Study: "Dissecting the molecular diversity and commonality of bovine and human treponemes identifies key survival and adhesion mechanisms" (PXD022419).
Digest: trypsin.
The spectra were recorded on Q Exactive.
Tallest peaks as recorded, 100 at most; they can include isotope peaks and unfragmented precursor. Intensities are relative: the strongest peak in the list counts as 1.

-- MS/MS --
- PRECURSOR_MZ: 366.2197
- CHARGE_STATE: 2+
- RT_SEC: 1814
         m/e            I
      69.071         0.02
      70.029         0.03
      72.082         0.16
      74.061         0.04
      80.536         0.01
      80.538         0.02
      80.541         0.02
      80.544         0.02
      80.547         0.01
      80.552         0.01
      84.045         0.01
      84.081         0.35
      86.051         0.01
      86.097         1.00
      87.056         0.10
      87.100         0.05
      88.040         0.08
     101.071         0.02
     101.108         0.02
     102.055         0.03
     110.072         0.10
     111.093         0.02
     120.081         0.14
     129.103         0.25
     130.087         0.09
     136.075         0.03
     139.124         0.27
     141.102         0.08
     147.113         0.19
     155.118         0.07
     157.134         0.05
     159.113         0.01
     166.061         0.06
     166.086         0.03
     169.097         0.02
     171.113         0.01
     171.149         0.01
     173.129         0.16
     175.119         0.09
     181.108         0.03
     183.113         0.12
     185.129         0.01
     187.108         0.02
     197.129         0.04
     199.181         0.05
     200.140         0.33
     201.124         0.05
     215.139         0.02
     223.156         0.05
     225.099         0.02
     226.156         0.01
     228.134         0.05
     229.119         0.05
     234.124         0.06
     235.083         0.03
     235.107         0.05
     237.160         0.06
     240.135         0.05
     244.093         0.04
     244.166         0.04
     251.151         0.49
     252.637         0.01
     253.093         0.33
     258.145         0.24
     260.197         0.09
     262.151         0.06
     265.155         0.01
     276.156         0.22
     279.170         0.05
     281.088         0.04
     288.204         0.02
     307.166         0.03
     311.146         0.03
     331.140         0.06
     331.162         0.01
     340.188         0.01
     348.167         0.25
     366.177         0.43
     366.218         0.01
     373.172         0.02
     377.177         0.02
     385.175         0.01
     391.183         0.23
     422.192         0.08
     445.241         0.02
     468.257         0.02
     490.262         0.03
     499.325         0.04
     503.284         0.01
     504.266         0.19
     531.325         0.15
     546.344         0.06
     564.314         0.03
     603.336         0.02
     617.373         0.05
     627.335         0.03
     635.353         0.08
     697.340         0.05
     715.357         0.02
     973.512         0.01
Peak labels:
y1 +K: 147.113
y2 +L: 260.197
b2 +TV: 201.124
b3 +G: 258.145
b4 +D: 373.172
y1-H2O: 129.103
y1-NH3: 130.087
b2-H2O: 183.113
b3-H2O: 240.135
a1: 74.061
a2: 173.129
parent^2: 366.218
imm. V: 72.082
imm. K-NH3: 84.081
imm. L/I: 86.097
imm. D: 88.040
imm. K: 101.108
imm. L/I M+1: 87.100
Leading candidate: TVGDVLK
P(correct): 85%
Other candidates: TVAALEK (10%)
Modifications: none | Error: +3.2 ppm | Precursor neutral mass: 730.425 Da